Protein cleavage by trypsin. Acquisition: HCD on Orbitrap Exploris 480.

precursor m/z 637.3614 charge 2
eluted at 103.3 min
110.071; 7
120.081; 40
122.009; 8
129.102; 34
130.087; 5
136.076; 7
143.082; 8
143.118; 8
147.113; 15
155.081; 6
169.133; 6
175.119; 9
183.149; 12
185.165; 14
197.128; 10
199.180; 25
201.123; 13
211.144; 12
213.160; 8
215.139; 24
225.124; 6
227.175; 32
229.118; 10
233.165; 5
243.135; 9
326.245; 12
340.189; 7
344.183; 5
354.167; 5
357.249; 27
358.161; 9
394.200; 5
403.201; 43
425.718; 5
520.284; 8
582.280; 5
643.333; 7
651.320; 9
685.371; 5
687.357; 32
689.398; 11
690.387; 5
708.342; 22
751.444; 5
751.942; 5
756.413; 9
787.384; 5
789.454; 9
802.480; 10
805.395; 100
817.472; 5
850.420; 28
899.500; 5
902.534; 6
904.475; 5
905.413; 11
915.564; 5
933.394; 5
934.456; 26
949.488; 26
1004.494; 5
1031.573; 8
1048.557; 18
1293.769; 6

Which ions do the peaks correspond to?
* 147.113 = y1
* 357.249 = y3
* 789.454 = y7
* 902.534 = y8
* 1031.573 = y9
* 243.135 = b2
* 129.102 = y1-H2O
* 130.087 = y1-NH3
* 225.124 = b2-H2O
* 354.167 = b3-H2O
* 582.280 = b5-H2O
* 215.139 = a2
* 344.183 = a3
* 120.081 = imm F

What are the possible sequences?
EIELDFAVPLK - 0.99

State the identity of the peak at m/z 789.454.
The ion y7 gives the peak at m/z 789.454; it corresponds to the last 7 residues (DFAVPLK), charge 1+.

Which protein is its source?
Titin (Ttn, A0A8I5ZUN3), residues 11808 to 11818; number of other genes with the same peptide: 1.

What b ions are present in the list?
b2.

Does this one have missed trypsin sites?
Zero missed sites.